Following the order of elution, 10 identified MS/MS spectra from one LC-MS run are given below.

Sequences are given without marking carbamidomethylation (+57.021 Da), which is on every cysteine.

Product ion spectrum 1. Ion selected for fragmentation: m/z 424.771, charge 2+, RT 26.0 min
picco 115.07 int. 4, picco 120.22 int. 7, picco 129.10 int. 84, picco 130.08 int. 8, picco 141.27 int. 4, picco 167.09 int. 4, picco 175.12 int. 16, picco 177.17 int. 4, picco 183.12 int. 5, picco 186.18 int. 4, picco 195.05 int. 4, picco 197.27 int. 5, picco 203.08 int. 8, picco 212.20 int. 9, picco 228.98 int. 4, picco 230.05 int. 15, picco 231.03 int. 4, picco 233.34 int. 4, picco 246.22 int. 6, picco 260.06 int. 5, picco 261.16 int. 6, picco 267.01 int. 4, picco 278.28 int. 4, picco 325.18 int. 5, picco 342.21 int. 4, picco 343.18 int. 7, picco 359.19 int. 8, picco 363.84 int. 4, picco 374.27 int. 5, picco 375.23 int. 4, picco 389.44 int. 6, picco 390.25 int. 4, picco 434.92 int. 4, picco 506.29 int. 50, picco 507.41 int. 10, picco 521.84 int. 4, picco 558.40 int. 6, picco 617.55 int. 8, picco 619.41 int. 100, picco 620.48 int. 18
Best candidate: TKLFIAR (99%)
Chemical formula: C40H69N11O9 | From protein: Uncharacterized protein (BK022_03240, A0A1S1PB00) | Protein's organism: Methylorubrum extorquens | Neutral mass: 847.527 Da | Residues the ladder does not order: none
Annotated peaks: 175.12 -> y1; 212.20 -> b2-H2O; 230.05 -> b2; 246.22 -> y2; 325.18 -> b3-H2O; 342.21 -> y3-NH3; 343.18 -> b3; 359.19 -> y3; 374.27 -> y6++; 506.29 -> y4; 507.41 -> y4 M+1; 619.41 -> y5; 620.48 -> y5 M+1

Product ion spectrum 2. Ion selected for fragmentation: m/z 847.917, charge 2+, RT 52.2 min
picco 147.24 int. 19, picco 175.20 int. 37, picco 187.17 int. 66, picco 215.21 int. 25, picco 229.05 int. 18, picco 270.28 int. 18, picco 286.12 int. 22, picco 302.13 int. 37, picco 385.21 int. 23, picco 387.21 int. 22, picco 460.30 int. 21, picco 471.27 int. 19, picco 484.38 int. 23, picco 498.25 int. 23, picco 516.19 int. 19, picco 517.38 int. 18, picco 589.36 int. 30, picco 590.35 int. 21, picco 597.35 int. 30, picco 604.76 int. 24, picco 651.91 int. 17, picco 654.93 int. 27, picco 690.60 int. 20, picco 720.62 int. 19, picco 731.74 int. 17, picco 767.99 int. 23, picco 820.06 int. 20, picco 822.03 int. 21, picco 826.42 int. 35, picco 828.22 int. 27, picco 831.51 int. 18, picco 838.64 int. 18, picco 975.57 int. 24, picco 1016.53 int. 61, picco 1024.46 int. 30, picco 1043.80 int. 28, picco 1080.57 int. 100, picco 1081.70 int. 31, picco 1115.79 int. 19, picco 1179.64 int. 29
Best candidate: TIDGEVGSTVM[Oxidation]ETAIR (90%)
Chemical formula: C69H119N19O28S | From protein: Ferredoxin (BK022_17250, A0A1S1P332) | Protein's organism: Methylorubrum extorquens | Neutral mass: 1693.819 Da | Residues the ladder does not order: T1-I2, D3-G4, G7-M11, T13-I15
Annotated peaks: 175.20 -> y1; 187.17 -> a2; 215.21 -> b2; 270.28 -> y2-H2O; 302.13 -> a3; 387.21 -> b4; 460.30 -> y4; 498.25 -> b5-H2O; 516.19 -> b5; 589.36 -> y5; 597.35 -> b6-H2O; 654.93 -> y12++; 1080.57 -> y10; 1081.70 -> y10 M+1; 1179.64 -> y11

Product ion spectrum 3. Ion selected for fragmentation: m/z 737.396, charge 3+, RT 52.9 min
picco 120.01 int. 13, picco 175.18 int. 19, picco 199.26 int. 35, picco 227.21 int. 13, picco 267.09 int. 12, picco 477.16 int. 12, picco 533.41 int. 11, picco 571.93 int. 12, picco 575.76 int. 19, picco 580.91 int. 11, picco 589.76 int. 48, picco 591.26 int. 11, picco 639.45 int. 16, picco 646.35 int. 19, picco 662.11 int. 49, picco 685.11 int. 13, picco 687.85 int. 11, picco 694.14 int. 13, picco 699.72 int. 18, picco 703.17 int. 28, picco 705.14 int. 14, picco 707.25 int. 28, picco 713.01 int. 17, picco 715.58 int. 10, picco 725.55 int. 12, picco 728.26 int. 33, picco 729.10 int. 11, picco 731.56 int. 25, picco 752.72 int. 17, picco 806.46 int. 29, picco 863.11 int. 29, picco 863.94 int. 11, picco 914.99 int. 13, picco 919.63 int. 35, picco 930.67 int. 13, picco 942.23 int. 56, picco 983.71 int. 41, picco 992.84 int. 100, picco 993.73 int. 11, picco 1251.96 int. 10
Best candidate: LLTGTGQDRVHLLVVCTGDR (90%)
Chemical formula: C93H160N30O30S | From protein: ATP synthase gamma chain (atpG, A9W2R2) | Protein's organism: Methylorubrum extorquens | Neutral mass: 2209.166 Da | Residues the ladder does not order: G4-T5, G6-D8, R9-H11, V15-D19
Annotated peaks: 175.18 -> y1; 199.26 -> a2; 227.21 -> b2; 575.76 -> y15+++; 580.91 -> b11-H2O++; 589.76 -> b11++; 591.26 -> y5-NH3; 646.35 -> b12++; 662.11 -> y18+++; 703.17 -> b13++; 707.25 -> y6; 713.01 -> y12++; 731.56 -> precursor-H2O+++; 752.72 -> b14++; 806.46 -> y7; 863.11 -> y15++; 919.63 -> y8; 942.23 -> y17++; 983.71 -> y18-H2O++; 992.84 -> y18++

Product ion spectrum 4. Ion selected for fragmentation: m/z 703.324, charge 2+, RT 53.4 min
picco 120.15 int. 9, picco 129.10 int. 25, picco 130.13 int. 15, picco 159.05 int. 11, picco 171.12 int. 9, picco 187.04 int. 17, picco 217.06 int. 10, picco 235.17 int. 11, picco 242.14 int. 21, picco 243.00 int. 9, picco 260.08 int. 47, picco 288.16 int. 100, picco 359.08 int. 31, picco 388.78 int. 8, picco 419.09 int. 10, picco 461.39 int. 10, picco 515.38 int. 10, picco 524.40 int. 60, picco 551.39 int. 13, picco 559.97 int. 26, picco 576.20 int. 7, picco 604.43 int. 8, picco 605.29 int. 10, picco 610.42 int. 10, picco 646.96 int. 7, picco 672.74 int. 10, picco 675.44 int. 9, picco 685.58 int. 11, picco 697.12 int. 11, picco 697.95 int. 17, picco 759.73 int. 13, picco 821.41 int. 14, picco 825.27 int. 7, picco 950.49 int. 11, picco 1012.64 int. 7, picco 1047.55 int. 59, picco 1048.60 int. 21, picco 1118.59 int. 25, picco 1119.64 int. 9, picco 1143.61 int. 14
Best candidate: TWAPETDWSQGK (99%)
Chemical formula: C63H88N16O21 | Neutral mass: 1404.633 Da | Residues the ladder does not order: T1-W2, T6-D7, W8-K12
Annotated peaks: 129.10 -> y1-H2O; 159.05 -> W immonium; 187.04 -> y2-NH3; 260.08 -> a2; 288.16 -> b2; 359.08 -> b3; 515.38 -> y9-H2O++; 524.40 -> y9++; 559.97 -> y10++; 605.29 -> y5; 821.41 -> y7; 950.49 -> y8; 1047.55 -> y9; 1048.60 -> y9 M+1; 1118.59 -> y10; 1119.64 -> y10 M+1

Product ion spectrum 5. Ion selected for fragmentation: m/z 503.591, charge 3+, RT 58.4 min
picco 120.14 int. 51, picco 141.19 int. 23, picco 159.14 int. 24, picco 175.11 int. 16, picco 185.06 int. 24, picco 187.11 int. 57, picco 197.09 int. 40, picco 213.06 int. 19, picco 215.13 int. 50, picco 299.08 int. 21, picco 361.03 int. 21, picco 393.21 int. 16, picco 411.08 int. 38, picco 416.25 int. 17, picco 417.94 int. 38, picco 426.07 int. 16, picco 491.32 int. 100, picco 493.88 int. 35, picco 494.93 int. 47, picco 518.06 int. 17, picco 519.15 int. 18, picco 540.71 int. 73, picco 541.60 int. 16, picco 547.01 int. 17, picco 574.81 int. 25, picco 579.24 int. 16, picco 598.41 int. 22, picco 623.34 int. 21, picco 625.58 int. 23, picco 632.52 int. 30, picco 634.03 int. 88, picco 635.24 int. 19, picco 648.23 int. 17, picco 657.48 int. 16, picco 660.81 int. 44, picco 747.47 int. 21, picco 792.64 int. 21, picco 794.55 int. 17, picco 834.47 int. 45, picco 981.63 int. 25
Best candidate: ELADVFSDTDRLK (99%)
Chemical formula: C65H105N17O24 | Neutral mass: 1507.751 Da | Residues the ladder does not order: E1-L2, T9-D10, L12-K13
Annotated peaks: 120.14 -> F immonium; 215.13 -> a2; 361.03 -> y9+++; 416.25 -> y3; 417.94 -> y7++; 491.32 -> y8++; 540.71 -> y9++; 598.41 -> y10++; 625.58 -> b11++; 632.52 -> y5; 634.03 -> y11++; 657.48 -> b6-H2O; 747.47 -> y6; 834.47 -> y7; 981.63 -> y8

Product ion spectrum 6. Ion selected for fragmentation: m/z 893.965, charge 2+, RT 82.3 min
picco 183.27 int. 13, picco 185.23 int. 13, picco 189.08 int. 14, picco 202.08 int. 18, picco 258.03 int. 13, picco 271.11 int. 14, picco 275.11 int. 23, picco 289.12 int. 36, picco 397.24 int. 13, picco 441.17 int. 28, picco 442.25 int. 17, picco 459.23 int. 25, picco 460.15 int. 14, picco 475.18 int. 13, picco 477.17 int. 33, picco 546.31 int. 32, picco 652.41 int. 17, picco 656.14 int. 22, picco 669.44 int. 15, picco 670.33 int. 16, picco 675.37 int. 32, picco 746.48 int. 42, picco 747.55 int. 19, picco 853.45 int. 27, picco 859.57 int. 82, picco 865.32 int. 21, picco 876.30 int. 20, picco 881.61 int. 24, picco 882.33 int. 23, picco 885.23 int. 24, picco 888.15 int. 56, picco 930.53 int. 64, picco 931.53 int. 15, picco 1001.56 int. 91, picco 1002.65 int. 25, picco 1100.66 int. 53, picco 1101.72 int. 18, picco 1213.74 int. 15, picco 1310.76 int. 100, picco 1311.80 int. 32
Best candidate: TSSNSPIVAALAEAAEAGK (99%)
Chemical formula: C75H127N21O29 | From protein: Polyphosphate kinase (ppk, A0A1S1P539) | Protein's organism: Methylorubrum extorquens | Neutral mass: 1785.915 Da | Residues the ladder does not order: T1-S2, S3-S5, A15-E16, A17-K19
Annotated peaks: 189.08 -> b2; 275.11 -> y3; 459.23 -> b5-H2O; 475.18 -> y5; 477.17 -> b5; 546.31 -> y6; 656.14 -> y14++; 669.44 -> b7-H2O; 670.33 -> b7-NH3; 675.37 -> y7; 746.48 -> y8; 747.55 -> y8 M+1; 859.57 -> y9; 885.23 -> precursor-H2O++; 930.53 -> y10; 931.53 -> y10 M+1; 1001.56 -> y11; 1002.65 -> y11 M+1; 1100.66 -> y12; 1101.72 -> y12 M+1; 1213.74 -> y13; 1310.76 -> y14; 1311.80 -> y14 M+1

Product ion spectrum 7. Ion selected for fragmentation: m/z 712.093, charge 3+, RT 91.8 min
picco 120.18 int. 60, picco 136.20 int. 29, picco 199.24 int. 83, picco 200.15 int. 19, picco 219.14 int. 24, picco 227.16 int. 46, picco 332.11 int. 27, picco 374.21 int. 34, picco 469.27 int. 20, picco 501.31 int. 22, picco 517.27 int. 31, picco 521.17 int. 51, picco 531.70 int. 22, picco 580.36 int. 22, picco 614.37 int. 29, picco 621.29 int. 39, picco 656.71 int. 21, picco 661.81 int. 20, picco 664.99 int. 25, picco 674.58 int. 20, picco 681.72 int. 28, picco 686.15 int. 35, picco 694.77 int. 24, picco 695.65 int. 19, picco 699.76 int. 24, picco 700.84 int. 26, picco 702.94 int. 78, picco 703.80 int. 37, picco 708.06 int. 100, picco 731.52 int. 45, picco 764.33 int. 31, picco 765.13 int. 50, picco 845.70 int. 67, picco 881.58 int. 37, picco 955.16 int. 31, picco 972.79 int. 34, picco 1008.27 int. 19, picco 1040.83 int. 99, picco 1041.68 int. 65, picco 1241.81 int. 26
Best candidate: LLFAYSQATVPLVTIITRK (99%)
Chemical formula: C101H168N24O26 | Neutral mass: 2133.257 Da | Residues the ladder does not order: S6-Q7, T9-V10, P11-V13, T14-I15, I16-K19
Annotated peaks: 120.18 -> F immonium; 136.20 -> Y immonium; 199.24 -> a2; 227.16 -> b2; 374.21 -> b3; 517.27 -> y4; 521.17 -> y9++; 580.36 -> a5; 621.29 -> y11++; 656.71 -> y12++; 674.58 -> y18+++; 731.52 -> y6; 764.33 -> y14++; 845.70 -> y15++; 1040.83 -> y9; 1041.68 -> y9 M+1

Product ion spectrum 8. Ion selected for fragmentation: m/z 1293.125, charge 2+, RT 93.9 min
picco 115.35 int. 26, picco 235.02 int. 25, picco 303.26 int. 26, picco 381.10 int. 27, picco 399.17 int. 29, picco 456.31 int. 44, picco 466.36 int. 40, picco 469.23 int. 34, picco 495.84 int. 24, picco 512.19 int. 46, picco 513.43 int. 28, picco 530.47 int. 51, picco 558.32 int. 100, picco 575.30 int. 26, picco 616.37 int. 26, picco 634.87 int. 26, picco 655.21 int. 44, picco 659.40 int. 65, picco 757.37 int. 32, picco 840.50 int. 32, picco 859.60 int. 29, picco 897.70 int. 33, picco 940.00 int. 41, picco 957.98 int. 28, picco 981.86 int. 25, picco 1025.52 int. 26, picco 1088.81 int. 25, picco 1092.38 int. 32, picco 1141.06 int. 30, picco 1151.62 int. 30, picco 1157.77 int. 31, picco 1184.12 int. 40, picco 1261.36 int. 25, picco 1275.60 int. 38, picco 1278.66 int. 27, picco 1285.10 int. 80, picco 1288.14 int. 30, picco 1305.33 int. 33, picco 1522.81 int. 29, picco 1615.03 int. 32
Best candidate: MPSVDINTITFDTGSFTVTPDQAK (90%)
Chemical formula: C113H177N27O40S | Neutral mass: 2584.235 Da | Residues the ladder does not order: M1-D5, I6-N7, T8-I9, T10-F16, T17-V18, P20-K24
Annotated peaks: 512.19 -> b5-H2O; 530.47 -> b5; 558.32 -> y5; 659.40 -> y6; 757.37 -> b7; 840.50 -> b8-H2O; 859.60 -> y8; 1285.10 -> precursor-NH3++; 1615.03 -> y15

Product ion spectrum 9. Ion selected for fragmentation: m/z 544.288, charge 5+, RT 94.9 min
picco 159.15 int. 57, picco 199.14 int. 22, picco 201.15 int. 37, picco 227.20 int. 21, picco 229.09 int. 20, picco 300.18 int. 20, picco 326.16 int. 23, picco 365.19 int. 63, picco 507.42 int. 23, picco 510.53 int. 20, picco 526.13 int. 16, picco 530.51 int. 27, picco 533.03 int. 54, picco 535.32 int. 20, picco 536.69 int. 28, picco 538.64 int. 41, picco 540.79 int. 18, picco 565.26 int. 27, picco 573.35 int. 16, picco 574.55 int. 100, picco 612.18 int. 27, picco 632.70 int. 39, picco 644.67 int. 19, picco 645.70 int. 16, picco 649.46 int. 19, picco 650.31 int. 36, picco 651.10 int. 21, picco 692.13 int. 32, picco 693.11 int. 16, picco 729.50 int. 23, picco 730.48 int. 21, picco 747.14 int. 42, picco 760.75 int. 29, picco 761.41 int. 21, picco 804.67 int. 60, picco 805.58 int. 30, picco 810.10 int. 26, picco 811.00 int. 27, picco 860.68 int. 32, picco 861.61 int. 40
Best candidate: EKPEVWDILDEVIREHPVMLNR (99%)
Chemical formula: C121H193N33O36S | From protein: DNA-directed RNA polymerase subunit beta' (rpoC, A9W8N9) | Protein's organism: Methylorubrum extorquens | Neutral mass: 2716.404 Da | Residues the ladder does not order: E1-I8, E11-H16, P17-R22
Annotated peaks: 159.15 -> W immonium; 365.19 -> y6++; 540.79 -> precursor-H2O^5; 574.55 -> y14+++; 612.18 -> y15+++ or b15-H2O+++; 729.50 -> y6; 747.14 -> y12++; 804.67 -> y13++

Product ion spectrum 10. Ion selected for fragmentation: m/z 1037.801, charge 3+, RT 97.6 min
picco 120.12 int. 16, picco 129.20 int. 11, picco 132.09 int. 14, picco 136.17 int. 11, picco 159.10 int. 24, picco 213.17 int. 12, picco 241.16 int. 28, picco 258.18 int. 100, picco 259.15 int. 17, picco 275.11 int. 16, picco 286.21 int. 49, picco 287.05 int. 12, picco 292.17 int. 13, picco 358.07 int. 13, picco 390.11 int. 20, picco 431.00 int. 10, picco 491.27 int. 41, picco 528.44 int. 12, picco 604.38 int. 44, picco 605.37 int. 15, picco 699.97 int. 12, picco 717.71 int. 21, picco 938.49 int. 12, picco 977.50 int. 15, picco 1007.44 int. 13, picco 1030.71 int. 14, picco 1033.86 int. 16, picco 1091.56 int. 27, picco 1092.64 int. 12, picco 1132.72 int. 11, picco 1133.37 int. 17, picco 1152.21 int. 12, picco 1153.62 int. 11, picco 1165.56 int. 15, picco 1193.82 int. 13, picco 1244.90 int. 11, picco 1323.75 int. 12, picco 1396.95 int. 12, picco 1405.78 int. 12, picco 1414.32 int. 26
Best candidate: WVYQMTPHDEWDFDGINEMILTDQK (90%)
Chemical formula: C140H199N33O44S2 | Neutral mass: 3110.381 Da | Residues the ladder does not order: W1-V2, Y3-T6, P7-I16, M19-I20, Q24-K25
Annotated peaks: 120.12 -> F immonium; 136.17 -> Y immonium; 159.10 -> W immonium; 258.18 -> a2; 275.11 -> y2; 286.21 -> b2; 390.11 -> y3; 491.27 -> y4; 604.38 -> y5; 605.37 -> y5 M+1; 977.50 -> y8; 1091.56 -> y9; 1092.64 -> y9 M+1; 1132.72 -> b18++; 1152.21 -> y19++

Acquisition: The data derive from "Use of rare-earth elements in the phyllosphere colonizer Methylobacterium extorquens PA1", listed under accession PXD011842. The sample material stems from Methylorubrum extorquens PA1. Sample conditions: strain: PA1; material: bacterial cells; setting: in planta (Arabidopsis thaliana phyllosphere). The digestion used trypsin. Fragmentation by HCD; spectra measured on Orbitrap Fusion. Fragment tolerance: 0.5 m/z.